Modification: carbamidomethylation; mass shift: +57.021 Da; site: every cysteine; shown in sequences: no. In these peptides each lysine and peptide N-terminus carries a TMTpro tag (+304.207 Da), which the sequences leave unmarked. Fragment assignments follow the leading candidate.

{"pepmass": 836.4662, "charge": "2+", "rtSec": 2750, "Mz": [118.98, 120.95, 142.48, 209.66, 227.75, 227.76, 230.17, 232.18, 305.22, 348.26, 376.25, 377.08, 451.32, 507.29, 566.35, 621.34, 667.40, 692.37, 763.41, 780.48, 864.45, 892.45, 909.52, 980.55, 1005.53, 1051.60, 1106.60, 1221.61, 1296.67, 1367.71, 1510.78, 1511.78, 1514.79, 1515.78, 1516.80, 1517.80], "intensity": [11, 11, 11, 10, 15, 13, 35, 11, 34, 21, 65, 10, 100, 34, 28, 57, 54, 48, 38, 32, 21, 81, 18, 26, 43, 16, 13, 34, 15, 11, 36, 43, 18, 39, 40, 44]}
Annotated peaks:
451.32: y1
566.35: y2
667.40: y3
780.48: y4
909.52: y5
980.55: y6
1051.60: y7
1296.67: y9
376.25: b1
507.29: b2
621.34: b3
692.37: b4
763.41: b5
892.45: b6
1005.53: b7
1221.61: b9
348.26: a1
864.45: a6
305.22: intact tag
ID: AMNAAEITDK
Posterior probability: 0.99
Calculated monoisotopic mass: 1670.9159 Da; Mass error: +1.2 ppm; Backbone bonds with an ion: 9 of 9; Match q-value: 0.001

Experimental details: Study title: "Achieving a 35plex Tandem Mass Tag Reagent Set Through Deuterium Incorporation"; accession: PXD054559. Sample: Homo sapiens. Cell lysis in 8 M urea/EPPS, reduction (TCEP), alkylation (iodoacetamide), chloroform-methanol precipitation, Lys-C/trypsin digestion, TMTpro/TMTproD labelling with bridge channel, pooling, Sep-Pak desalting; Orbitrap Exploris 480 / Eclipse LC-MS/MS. The protease used was trypsin. Ion dissociation was performed by HCD.